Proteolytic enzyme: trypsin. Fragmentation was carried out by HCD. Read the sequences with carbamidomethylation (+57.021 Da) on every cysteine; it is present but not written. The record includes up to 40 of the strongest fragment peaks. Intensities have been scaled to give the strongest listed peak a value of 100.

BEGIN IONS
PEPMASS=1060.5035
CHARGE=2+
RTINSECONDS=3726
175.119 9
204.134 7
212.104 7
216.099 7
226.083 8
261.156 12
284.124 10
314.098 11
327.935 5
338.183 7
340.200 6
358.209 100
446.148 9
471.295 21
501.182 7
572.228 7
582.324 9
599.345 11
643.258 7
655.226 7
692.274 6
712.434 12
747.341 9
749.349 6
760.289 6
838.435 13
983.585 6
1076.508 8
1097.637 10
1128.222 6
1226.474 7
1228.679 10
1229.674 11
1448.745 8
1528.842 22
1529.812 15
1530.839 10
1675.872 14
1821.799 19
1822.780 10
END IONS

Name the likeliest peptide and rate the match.
DSENPEGYMNASLIQLPGGK [confident]

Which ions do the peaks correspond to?
204.134: y2, 212.104: int(NP), 261.156: y3, 284.124: int(PEG), 314.098: b3-18, 340.200: y4-18, 358.209: y4, 446.148: b4, 471.295: y5, 582.324: y6-17, 599.345: y6, 655.226: b6-17, 692.274: int(PEGYMN), 712.434: y7, 983.585: y10, 1097.637: y11, 1228.679: y12, 1229.674: y12 iso1, 1448.745: y14

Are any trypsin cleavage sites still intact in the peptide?
Zero.

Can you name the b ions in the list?
b4.

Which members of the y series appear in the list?
y2, y3, y4, y5, y6, y7, y10, y11, y12 and y14.